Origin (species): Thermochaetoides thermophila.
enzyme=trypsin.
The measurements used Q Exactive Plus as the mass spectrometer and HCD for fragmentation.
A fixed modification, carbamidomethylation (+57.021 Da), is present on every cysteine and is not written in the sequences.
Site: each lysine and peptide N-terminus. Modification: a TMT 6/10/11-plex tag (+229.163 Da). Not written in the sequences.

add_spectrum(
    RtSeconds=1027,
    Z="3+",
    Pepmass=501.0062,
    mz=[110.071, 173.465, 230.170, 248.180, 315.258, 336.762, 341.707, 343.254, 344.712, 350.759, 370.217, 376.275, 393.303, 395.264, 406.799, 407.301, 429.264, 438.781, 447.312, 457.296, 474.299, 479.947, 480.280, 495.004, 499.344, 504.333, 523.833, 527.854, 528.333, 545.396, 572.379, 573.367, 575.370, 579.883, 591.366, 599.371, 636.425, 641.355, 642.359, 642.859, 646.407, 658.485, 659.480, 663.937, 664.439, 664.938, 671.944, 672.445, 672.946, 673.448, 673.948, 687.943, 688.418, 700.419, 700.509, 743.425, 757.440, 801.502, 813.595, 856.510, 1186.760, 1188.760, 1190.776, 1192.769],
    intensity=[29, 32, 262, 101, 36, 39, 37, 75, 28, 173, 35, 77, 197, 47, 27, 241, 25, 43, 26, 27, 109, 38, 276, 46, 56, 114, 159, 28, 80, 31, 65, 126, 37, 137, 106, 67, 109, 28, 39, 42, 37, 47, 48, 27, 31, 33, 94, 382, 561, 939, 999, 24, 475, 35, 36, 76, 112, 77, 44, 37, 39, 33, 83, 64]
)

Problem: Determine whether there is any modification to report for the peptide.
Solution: No modifications to list.

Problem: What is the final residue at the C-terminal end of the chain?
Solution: Lysine, K.

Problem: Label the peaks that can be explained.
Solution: y1 +K (376.275) | y2 +A (447.312) | y3 +G (504.333) | y4 +S (591.366) | y5 +P (688.418) | y5^2 (344.712) | y6 +L (801.502) | y7^2 +K (579.883) | b1 +I (343.254) | b2 +K (700.509) | b2^2 (350.759) | b3 +L (813.595) | b3^2 (407.301) | b5^2 +PS (499.344) | b6^2 +G (527.854) | a1 (315.258) | precursor-H2O^3 (495.004) | cleaved tag (230.170)

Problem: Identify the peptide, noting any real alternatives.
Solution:
* IKLPSGAK (prob. 0.99)

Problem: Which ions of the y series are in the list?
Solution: y1, y2, y3, y4, y5, y6 and y7.

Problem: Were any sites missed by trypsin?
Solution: Uncut after K2; total 1.

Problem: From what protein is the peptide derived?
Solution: 60S ribosomal protein L2-like protein (CTHT_0023090, G0S4P8, Chaetomium thermophilum), residues 148 to 155.

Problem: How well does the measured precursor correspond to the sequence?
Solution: Calc. m/z 501.0075, error -2.7 ppm.